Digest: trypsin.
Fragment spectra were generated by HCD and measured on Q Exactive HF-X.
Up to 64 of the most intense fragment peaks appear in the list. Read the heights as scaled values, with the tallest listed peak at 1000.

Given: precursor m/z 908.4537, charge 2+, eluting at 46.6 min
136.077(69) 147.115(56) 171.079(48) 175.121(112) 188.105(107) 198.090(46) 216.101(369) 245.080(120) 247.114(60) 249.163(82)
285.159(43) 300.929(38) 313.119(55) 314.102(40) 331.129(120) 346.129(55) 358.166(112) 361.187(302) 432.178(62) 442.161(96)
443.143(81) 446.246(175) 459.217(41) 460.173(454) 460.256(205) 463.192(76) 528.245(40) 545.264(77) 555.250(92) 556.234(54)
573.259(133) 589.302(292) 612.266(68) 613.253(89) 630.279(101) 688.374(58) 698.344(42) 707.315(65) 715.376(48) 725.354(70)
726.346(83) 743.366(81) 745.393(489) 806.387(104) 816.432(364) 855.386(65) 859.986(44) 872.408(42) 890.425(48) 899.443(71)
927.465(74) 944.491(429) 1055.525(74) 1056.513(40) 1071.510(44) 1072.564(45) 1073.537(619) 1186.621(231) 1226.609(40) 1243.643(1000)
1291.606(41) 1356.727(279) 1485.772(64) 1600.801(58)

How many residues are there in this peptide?
Length: 17 residues.

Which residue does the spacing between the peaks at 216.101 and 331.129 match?
It works out to 115.028, which fits aspartate (D) (residue mass 115.027).

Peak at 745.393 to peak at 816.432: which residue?
The residue mass of alanine (A) is 71.037, which matches the gap of 71.039.

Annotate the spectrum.
1243.64,y12
1073.54,y10
745.39,y7
460.17,b4
944.49,y9
216.10,b2
816.43,y8
361.19,y3
589.30,y5
1356.73,y13
1186.62,y11
460.26,y4
573.26,b5
331.13,b3
245.08,internal-DE
358.17,internal-DEL
175.12,y1
188.11,a2
630.28,b6
442.16,b4-H2O
555.25,b5-H2O
613.25,b6-NH3
726.35,b7-NH3
443.14,b4-NH3
743.37,b7
545.26,a5
927.47,y9-NH3
1055.53,y10-H2O
899.44,prec-H2O²⁺
725.35,b7-H2O
612.27,b6-H2O
855.39,b8-NH3
1485.77,y14
432.18,a4
1600.80,y15
688.37,y6
346.13,internal-TDE
313.12,b3-H2O
556.23,b5-NH3
715.38,a7
198.09,b2-H2O
1071.51,b10
872.41,b8
459.22,internal-TDEL
1226.61,y12-NH3
1056.51,y10-NH3
314.10,b3-NH3

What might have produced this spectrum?
NTDELGLEQAGVEVGER - confident, 99%

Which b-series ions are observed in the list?
b2, b3, b4, b5, b6, b7, b8 and b10.

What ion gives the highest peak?
mz=1243.643; ion=y12; description=the last 12 residues (GLEQAGVEVGER), charge 1+

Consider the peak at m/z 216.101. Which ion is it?
The signal at m/z 216.101 corresponds to b2, namely the first 2 residues (NT), charge 1+.

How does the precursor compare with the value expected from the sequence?
With a calculated m/z of 908.4396, the error comes to +15.5 ppm.